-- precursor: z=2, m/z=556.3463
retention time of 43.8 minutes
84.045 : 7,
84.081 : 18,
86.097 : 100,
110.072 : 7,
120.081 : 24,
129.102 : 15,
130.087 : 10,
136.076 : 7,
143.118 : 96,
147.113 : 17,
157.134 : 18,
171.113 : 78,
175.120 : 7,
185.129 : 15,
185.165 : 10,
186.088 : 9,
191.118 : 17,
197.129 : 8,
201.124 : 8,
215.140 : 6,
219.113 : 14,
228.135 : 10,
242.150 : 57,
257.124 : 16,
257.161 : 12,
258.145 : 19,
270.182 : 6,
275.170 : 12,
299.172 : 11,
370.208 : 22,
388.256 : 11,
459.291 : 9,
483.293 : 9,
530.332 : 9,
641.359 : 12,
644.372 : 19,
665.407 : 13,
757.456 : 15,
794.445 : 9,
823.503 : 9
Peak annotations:
* 84.045 = imm Q-NH3
* 84.081 = imm K-NH3
* 86.097 = imm L/I
* 129.102 = y1-H2O
* 130.087 = y1-NH3
* 143.118 = a2
* 147.113 = y1
* 157.134 = int. AL-CO
* 171.113 = b2
* 185.129 = int. AL
* 186.088 = int. NA
* 228.135 = int. IN
* 242.150 = b3
* 257.124 = int. NAA
* 257.161 = y2-H2O
* 258.145 = y2-NH3
* 275.170 = y2
* 299.172 = int. INA
* 370.208 = int. INAA
* 388.256 = y3
* 459.291 = y4
* 530.332 = y5
* 644.372 = y6
* 757.456 = y7
Ranking:
1. AVALINAAIQK (0.99)
Modified residues: none | Molecular formula: C50H90N14O14 | Matched intensity: 78% | Source protein: Ras GTPase-activating-like protein IQGAP1 (IQGAP1, P46940) | Species: Homo sapiens | Measured neutral mass: 1110.678 Da

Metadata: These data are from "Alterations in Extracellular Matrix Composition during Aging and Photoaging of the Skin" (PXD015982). Origin (species): Homo sapiens. Cryo-milled skin was extracted step-wise into a cellular fraction (NaCl/CHAPS), a soluble ECM fraction (chaotrope) and an insoluble ECM fraction (CNBr digest). Each fraction was digested by FASP with trypsin and analysed by nanoLC C18 120-min gradient on an LTQ Orbitrap Velos with top-20 CID. Peptides were generated by digestion with trypsin. What were the spectra measured on? LTQ Orbitrap Velos.